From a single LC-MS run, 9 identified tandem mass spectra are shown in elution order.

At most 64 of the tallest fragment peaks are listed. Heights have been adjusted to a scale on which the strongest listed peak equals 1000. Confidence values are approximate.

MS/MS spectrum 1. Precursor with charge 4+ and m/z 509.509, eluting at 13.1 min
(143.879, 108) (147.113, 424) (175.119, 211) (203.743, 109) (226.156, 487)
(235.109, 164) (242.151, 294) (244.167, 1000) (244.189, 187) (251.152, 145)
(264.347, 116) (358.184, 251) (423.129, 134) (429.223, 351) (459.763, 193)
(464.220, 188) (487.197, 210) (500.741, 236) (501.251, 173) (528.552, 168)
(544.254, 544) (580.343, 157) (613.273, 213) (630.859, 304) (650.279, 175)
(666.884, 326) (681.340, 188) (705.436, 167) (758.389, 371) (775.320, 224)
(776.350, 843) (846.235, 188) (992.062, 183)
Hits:
1. RNSADC(cam)ATDNPKPHKVPK - good
PTMs: carbamidomethylation on C6; Chemical formula: C84H139N29O28S; Monoisotopic mass: 2034.0065 Da; Matched intensity: 46%; Neutral mass: 2034.007 Da; Order not shown by the fragments: R1-S3, C6-A7, D9-K12, P13-V16
Explained peaks: 147.113 [y1], 226.156 [y2-H2O], 244.167 [y2], 358.184 [b3], 429.223 [b4], 487.197 [b9-H2O(2+)], 544.254 [b5], 580.343 [y10(2+)], 630.859 [y11(2+)], 705.436 [y6], 775.320 [b7]

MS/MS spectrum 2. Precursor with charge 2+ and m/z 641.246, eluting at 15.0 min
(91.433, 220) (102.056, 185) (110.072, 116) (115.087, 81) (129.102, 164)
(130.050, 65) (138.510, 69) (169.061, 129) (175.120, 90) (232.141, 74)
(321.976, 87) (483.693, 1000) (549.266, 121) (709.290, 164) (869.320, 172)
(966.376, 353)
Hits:
1. EGEPC(cam)C(cam)SETGR - firm
PTMs: carbamidomethylation on C5 and carbamidomethylation on C6; Chemical formula: C47H76N16O22S2; Monoisotopic mass: 1280.4762 Da; Matched intensity: 74%; Neutral mass: 1280.477 Da; Order not shown by the fragments: E1-E3, S7-T9
Explained peaks: 102.056 [a1], 169.061 [b2-H2O], 175.120 [y1], 232.141 [y2], 483.693 [y8(2+)], 549.266 [y5], 709.290 [y6], 869.320 [y7], 966.376 [y8]

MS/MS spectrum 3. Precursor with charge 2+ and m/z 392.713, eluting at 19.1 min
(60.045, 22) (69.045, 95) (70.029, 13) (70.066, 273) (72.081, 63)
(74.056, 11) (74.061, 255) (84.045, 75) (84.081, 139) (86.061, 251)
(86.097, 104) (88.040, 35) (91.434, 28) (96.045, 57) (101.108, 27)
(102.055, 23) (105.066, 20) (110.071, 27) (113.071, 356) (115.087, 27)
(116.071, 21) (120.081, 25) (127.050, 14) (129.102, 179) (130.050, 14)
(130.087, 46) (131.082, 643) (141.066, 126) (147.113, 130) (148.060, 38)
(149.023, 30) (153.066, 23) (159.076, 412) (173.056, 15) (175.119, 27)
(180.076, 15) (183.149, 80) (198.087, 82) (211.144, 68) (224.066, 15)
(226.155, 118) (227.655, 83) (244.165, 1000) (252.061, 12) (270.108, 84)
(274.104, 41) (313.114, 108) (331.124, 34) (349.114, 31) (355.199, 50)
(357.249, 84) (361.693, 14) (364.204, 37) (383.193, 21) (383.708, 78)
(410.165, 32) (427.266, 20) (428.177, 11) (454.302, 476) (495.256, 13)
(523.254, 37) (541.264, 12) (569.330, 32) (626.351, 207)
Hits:
1. GTGDPLPK - firm
PTMs: none; Chemical formula: C34H57N9O12; Monoisotopic mass: 783.4127 Da; Matched intensity: 79%; Neutral mass: 783.411 Da; Order not shown by the fragments: none
Explained peaks: 70.066 [immonium P], 74.061 [immonium T], 84.081 [immonium K-NH3], 86.097 [immonium L/I], 88.040 [immonium D], 101.108 [immonium K], 129.102 [y1-H2O], 130.087 [y1-NH3], 131.082 [a2], 141.066 [b2-H2O], 147.113 [y1], 159.076 [b2], 173.056 [GD internal], 183.149 [PL-CO internal], 198.087 [b3-H2O], 211.144 [PL internal], 226.155 [y2-H2O], 227.655 [y4(2+)], 244.165 [y2], 270.108 [GDP internal], 274.104 [TGD internal], 313.114 [b4-H2O], 331.124 [b4], 355.199 [y7-H2O(2+)], 357.249 [y3], 364.204 [y7(2+)], 383.193 [GDPL internal], 383.708 [prec-H2O(2+)], 410.165 [b5-H2O], 428.177 [b5], 454.302 [y4], 523.254 [b6-H2O], 541.264 [b6], 569.330 [y5], 626.351 [y6]

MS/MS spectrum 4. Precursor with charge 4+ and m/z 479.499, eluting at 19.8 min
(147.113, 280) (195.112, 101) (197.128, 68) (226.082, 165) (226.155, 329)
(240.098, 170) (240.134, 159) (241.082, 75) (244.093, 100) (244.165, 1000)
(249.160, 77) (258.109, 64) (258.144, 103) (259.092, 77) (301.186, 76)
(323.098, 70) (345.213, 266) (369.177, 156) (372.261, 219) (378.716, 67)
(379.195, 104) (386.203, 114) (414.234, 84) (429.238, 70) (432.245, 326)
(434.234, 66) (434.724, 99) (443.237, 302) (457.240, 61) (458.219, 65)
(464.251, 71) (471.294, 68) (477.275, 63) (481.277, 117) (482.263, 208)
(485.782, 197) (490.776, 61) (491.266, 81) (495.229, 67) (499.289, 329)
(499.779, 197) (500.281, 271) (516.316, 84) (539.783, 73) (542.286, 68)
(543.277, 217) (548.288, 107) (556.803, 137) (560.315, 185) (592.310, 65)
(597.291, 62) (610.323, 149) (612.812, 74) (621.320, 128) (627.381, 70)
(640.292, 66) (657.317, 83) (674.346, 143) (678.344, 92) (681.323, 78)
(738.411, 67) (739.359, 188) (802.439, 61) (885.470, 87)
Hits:
1. KEQLKEELNENQSTPK - firm
PTMs: none; Chemical formula: C80H135N23O31; Monoisotopic mass: 1913.9694 Da; Matched intensity: 70%; Neutral mass: 1913.967 Da; Order not shown by the fragments: K1-E2
Explained peaks: 147.113 [y1], 226.082 [NE-H2O internal], 226.155 [y2-H2O], 240.098 [EQ-H2O internal], 240.134 [b2-H2O], 241.082 [EE-H2O internal], 244.093 [NE internal], 244.165 [y2], 258.109 [EQ internal], 258.144 [b2], 259.092 [EE internal], 345.213 [y3], 369.177 [b3-NH3], 378.716 [b6(2+)], 386.203 [b3], 414.234 [y4-H2O], 432.245 [y4], 434.234 [b7-H2O(2+)], 434.724 [b7-NH3(2+)], 443.237 [b7(2+)], 471.294 [a4], 481.277 [b4-H2O], 482.263 [b4-NH3], 490.776 [b8-H2O(2+)], 491.266 [b8-NH3(2+)], 499.289 [b4], 499.779 [b8(2+)], 543.277 [y5-NH3], 548.288 [b9-NH3(2+)], 556.803 [b9(2+)], 612.812 [b10-NH3(2+)], 621.320 [b10(2+)], 627.381 [b5], 657.317 [y6-NH3], 674.346 [y6], 678.344 [b11(2+)], 738.411 [b6-H2O], 885.470 [b7]

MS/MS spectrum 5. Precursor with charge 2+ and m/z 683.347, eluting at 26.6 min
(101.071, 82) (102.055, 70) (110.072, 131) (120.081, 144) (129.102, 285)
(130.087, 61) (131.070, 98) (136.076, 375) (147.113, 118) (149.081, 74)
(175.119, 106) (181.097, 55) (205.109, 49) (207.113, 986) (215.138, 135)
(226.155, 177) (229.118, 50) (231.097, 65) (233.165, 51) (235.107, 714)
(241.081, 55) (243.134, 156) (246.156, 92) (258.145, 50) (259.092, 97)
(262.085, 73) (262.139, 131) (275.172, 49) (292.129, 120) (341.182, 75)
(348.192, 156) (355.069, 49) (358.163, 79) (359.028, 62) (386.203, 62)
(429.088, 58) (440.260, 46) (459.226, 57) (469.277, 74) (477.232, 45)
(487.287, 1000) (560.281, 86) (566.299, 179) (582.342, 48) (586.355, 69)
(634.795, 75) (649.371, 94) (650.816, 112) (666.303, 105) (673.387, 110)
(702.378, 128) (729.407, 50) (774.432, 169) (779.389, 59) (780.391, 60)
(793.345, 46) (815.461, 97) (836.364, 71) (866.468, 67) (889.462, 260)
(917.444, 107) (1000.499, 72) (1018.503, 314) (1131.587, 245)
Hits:
1. SFLEDTSVPKDK - firm
PTMs: none; Chemical formula: C60H96N14O22; Monoisotopic mass: 1364.6824 Da; Matched intensity: 65%; Neutral mass: 1364.679 Da; Order not shown by the fragments: S1-F2, P9-K10
Explained peaks: 102.055 [immonium E], 120.081 [immonium F], 129.102 [y1-H2O], 130.087 [y1-NH3], 147.113 [y1], 207.113 [a2], 215.138 [LE-CO internal], 226.155 [PK internal], 235.107 [b2], 243.134 [LE internal], 262.139 [y2], 341.182 [PKD internal], 348.192 [b3], 358.163 [LED internal], 459.226 [b4-H2O], 469.277 [y4-H2O], 477.232 [b4], 487.287 [y4], 566.299 [y10(2+)], 586.355 [y5], 673.387 [y6], 774.432 [y7], 889.462 [y8], 1000.499 [y9-H2O], 1018.503 [y9], 1131.587 [y10]

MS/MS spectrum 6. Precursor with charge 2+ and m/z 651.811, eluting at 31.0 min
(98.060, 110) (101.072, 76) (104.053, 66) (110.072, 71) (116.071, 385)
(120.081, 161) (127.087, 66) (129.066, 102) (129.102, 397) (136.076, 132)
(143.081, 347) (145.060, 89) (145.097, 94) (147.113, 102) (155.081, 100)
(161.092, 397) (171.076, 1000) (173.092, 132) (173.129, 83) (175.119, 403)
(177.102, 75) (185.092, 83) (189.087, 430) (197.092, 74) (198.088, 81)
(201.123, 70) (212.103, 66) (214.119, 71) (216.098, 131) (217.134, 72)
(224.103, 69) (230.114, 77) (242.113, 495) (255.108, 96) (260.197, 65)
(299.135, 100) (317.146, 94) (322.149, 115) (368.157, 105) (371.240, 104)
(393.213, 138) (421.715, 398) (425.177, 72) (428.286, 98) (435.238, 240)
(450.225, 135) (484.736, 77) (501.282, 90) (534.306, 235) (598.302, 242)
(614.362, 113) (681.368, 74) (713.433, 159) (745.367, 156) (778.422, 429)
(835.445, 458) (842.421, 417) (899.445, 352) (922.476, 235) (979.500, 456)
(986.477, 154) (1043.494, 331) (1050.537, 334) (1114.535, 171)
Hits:
1. STAGSGPFYLM(ox)R - firm
PTMs: oxidation on M11; Chemical formula: C57H87N15O18S; Monoisotopic mass: 1301.6074 Da; Matched intensity: 75%; Neutral mass: 1301.607 Da; Order not shown by the fragments: S1-T2, L10-M11
Explained peaks: 101.072 [AG-CO internal], 104.053 [immonium M], 120.081 [immonium F], 127.087 [GP-CO internal], 129.066 [AG internal], 136.076 [immonium Y], 145.060 [GS internal], 145.097 [TA-CO internal], 155.081 [GP internal], 161.092 [a2], 171.076 [b2-H2O], 173.092 [TA internal], 175.119 [y1], 189.087 [b2], 198.088 [AGS-H2O internal], 212.103 [TAG-H2O internal], 216.098 [AGS internal], 230.114 [TAG internal], 242.113 [b3-H2O], 299.135 [b4-H2O], 317.146 [b4], 371.240 [y3-CH4SO], 421.715 [y6(2+)], 435.238 [y3], 450.225 [y7(2+)], 484.736 [y8-H2O(2+)], 534.306 [y4-CH4SO], 598.302 [y4], 681.368 [y5-CH4SO], 745.367 [y5], 778.422 [y6-CH4SO], 835.445 [y7-CH4SO], 842.421 [y6], 899.445 [y7], 922.476 [y8-CH4SO], 979.500 [y9-CH4SO], 986.477 [y8], 1043.494 [y9], 1050.537 [y10-CH4SO], 1114.535 [y10]

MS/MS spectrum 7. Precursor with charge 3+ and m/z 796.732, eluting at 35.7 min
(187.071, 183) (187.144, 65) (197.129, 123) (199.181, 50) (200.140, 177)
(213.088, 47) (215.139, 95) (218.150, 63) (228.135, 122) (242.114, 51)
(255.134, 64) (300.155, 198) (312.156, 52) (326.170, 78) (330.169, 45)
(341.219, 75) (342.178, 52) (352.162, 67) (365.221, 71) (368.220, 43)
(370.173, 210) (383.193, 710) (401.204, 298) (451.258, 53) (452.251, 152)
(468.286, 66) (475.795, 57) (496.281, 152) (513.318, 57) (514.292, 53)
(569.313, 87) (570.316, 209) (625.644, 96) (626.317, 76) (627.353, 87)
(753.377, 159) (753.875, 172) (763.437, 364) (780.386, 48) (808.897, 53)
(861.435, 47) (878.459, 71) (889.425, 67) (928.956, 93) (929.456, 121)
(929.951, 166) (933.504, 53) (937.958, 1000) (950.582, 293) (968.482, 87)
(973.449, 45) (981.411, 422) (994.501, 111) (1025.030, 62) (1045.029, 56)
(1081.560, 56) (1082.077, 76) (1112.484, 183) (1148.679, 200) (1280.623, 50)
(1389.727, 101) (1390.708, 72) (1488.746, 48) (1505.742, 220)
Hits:
1. DALTLPGSQPQNC(cam)KDPTLSFAK - firm
PTMs: carbamidomethylation on C13; Chemical formula: C103H166N28O35S; Monoisotopic mass: 2387.1791 Da; Matched intensity: 63%; Neutral mass: 2387.174 Da; Order not shown by the fragments: D1-A2, G7-Q9, P10-Q11, N12-K14, P16-L18, A21-K22
Explained peaks: 187.071 [b2], 187.144 [LT-CO internal], 197.129 [LT-H2O internal], 200.140 [y2-H2O], 213.088 [DP internal], 215.139 [LT internal], 218.150 [y2], 242.114 [PGS internal], 300.155 [b3], 365.221 [y3], 370.173 [PGSQ internal], 383.193 [b4-H2O], 401.204 [b4], 452.251 [y4], 496.281 [b5-H2O], 514.292 [b5], 753.377 [y13(2+)], 753.875 [y13(2+) isotope], 763.437 [y7], 808.897 [y14-NH3(2+)], 861.435 [y8-NH3], 878.459 [y8], 889.425 [y16(2+)], 928.956 [y17-H2O(2+)], 929.456 [y17-H2O(2+) isotope], 929.951 [y17-H2O(2+) 2nd isotope], 937.958 [y17(2+)], 994.501 [y18(2+)], 1045.029 [y19(2+)], 1280.623 [y11], 1505.742 [y13]

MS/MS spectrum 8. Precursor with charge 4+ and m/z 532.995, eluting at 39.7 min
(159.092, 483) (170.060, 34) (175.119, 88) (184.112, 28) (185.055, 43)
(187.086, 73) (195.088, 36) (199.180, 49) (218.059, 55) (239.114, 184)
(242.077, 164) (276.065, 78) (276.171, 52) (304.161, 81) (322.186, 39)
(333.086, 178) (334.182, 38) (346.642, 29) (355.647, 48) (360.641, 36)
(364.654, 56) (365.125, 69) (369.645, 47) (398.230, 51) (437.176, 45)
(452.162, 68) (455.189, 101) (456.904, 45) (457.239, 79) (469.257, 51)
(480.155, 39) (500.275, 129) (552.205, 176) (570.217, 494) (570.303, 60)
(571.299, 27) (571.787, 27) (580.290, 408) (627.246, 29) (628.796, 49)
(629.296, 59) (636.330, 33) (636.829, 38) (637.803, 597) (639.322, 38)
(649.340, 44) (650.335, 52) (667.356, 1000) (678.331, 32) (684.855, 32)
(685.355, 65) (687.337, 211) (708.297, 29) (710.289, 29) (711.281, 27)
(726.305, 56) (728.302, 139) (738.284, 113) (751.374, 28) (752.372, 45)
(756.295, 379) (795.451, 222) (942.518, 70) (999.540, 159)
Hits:
1. HTSEDWVDC(cam)GFKPTFFR - firm
PTMs: carbamidomethylation on C9; Chemical formula: C97H133N25O28S; Monoisotopic mass: 2127.9473 Da; Matched intensity: 80%; Neutral mass: 2127.951 Da; Order not shown by the fragments: H1-T2, S3-E4
Explained peaks: 159.092 [immonium W], 175.119 [y1], 218.059 [C(cam)G internal], 239.114 [b2], 276.065 [DC(cam) internal], 276.171 [FK internal], 322.186 [y2], 333.086 [DC(cam)G internal], 334.182 [y5(2+)], 369.645 [b6-H2O(2+)], 398.230 [y6(2+)], 437.176 [b4-H2O], 455.189 [b4], 469.257 [y3], 480.155 [DC(cam)GF internal], 500.275 [y8(2+)], 552.205 [b5-H2O], 570.217 [b5], 570.303 [y4], 580.290 [y9(2+)], 628.796 [y10-H2O(2+)], 629.296 [y10-NH3(2+)], 637.803 [y10(2+)], 649.340 [y5-H2O], 650.335 [y5-NH3], 667.356 [y5], 678.331 [y11-H2O(2+)], 687.337 [y11(2+)], 728.302 [a6], 738.284 [b6-H2O], 756.295 [b6], 795.451 [y6], 942.518 [y7], 999.540 [y8]

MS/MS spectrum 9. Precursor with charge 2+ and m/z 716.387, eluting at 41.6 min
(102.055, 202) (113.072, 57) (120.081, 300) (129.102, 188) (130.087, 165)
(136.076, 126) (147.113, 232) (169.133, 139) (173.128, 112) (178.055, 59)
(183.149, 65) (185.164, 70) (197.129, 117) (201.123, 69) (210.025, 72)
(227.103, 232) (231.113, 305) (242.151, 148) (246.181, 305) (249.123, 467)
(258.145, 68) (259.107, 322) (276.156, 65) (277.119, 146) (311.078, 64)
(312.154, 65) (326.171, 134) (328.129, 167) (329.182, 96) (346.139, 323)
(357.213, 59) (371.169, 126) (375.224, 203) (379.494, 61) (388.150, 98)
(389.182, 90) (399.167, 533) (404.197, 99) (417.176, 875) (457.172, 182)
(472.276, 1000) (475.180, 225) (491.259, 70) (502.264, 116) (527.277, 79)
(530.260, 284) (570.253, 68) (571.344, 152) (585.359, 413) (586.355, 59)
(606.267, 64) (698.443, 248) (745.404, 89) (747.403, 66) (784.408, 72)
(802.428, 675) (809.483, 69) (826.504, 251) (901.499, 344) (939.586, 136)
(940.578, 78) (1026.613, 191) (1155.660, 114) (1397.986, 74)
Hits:
1. EFESLQILPEVK - firm
PTMs: none; Chemical formula: C66H106N14O21; Monoisotopic mass: 1430.7657 Da; Matched intensity: 50%; Neutral mass: 1430.759 Da; Order not shown by the fragments: E1-F2
Explained peaks: 102.055 [a1], 120.081 [immonium F], 129.102 [y1-H2O], 130.087 [y1-NH3], 147.113 [y1], 173.128 [SL-CO internal], 201.123 [SL internal], 227.103 [PE internal], 242.151 [LQ internal], 246.181 [y2], 249.123 [a2], 259.107 [b2-H2O], 277.119 [b2], 326.171 [PEV internal], 329.182 [SLQ internal], 357.213 [y3-H2O], 375.224 [y3], 388.150 [b3-H2O], 472.276 [y4], 475.180 [b4-H2O], 585.359 [y5], 698.443 [y6], 809.483 [y7-NH3], 826.504 [y7], 939.586 [y8], 1026.613 [y9], 1155.660 [y10]

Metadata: Sampled organism(s): Mus musculus. Streptavidin bead pull-down of biotinylated proteins from TurboID-MFN2 expressing cells; LC-MS/MS on Q Exactive. The sample: strain: B16F10; material: cells; genotype: stable expression of TurboID-MFN2; extract: streptavidin pull-down of biotinylated proteins. Digested with trypsin. Acquired on Q Exactive with HCD.